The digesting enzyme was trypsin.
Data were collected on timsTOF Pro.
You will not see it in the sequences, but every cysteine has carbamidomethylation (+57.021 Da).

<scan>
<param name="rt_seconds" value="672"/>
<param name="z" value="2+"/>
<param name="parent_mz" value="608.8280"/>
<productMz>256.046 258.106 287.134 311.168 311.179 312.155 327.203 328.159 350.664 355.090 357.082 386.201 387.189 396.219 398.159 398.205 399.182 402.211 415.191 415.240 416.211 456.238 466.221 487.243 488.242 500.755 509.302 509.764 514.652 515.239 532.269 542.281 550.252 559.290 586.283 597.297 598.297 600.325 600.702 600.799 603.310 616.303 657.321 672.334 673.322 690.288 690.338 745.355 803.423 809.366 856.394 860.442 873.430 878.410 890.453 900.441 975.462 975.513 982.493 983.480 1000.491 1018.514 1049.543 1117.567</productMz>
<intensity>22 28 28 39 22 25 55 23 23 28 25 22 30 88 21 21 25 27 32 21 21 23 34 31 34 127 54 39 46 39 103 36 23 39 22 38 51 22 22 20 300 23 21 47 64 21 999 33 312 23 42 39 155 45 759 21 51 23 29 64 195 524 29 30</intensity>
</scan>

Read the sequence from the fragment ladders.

With a charge of 2+, the precursor at m/z 608.8280 amounts to 1215.641 Da as a neutral molecule.

y-ion ladder, read starting at the C-terminus, from H2O plus a proton (19.018):
y 532.269: +513.251 = residues not identified by this step
y 603.310: +71.041 = A
y 690.338: +87.028 = S
y 803.423: +113.085 = L/I
y 890.453: +87.030 = S
y 1018.514: +128.061 = Q
y 1117.567: +99.053 = V
MH+ exceeds the last y ion by 99.08, corresponding to V

Partial sequence: VVQSLSA<513.251>. Each L may be isoleucine.

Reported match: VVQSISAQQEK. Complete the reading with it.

- QQEK: calculated 513.255, observed 513.251
Peptide mass: 1215.646 Da (calculated).

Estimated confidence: very strong
Assigned peaks:
- 258.11: internal QE
- 287.13: internal SAQ
- 327.20: b3
- 328.16: internal AQQ
- 386.20: y3-H2O
- 387.19: y3-NH3
- 396.22: b4-H2O
- 402.21: y7^2
- 415.19: internal SAQQ
- 416.21: internal QSIS
- 500.76: y9-H2O^2
- 509.30: b5-H2O
- 509.76: y9^2
- 515.24: y4-NH3
- 532.27: y4
- 559.29: y10^2
- 586.28: y5-NH3
- 600.33: parent-NH3^2
- 603.31: y5
- 672.33: y6-H2O
- 673.32: y6-NH3
- 690.34: y6
- 803.42: y7
- 873.43: y8-NH3
- 890.45: y8
- 1000.49: y9-H2O
- 1018.51: y9
- 1117.57: y10